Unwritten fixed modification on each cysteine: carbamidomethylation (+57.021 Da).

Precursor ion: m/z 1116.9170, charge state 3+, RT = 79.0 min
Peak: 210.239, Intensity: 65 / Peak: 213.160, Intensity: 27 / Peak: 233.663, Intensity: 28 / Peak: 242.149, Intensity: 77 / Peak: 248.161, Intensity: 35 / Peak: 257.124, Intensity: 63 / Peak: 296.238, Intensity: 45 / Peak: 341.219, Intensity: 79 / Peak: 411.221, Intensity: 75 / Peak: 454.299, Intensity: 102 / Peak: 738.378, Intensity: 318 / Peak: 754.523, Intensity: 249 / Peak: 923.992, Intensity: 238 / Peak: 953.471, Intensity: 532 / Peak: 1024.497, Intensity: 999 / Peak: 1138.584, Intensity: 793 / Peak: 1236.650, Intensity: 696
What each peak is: 248.161 [y2] | 411.221 [y3] | 738.378 [y6] | 953.471 [y8] | 1024.497 [y9] | 1236.650 [y11] | 242.149 [b3] | 341.219 [b4] | 454.299 [b5] | 213.160 [internal-VL] | 257.124 [internal-QQ]
Best match: VAAVLIEKENIDGDEFQQIVLASQAQQYTK
Match confidence: strong
Precursor mass error: +1.3 ppm
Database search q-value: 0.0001
From protein: AAA+ ATPase domain-containing protein (CHLRE_12g485800v5, A8IL08)
Location: 685-714
Taxon: Chlamydomonas reinhardtii
Order not fixed by the main ion series: V1-A3, I6-I19, V20-L21, S23-Q24, A25-Q27, T29-K30

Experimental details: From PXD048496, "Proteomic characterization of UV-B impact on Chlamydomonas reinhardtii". Sample from Chlamydomonas reinhardtii. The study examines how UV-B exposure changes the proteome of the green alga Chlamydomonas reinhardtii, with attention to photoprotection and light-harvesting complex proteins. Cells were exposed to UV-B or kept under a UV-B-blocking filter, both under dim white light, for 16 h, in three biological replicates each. Sample details: material: cells, membrane-enriched pellet; treatment: UV-B; time: 16 h; medium: High Salt Medium. The peptides come from proteins digested with trypsin. Spectra were acquired on Q Exactive HF.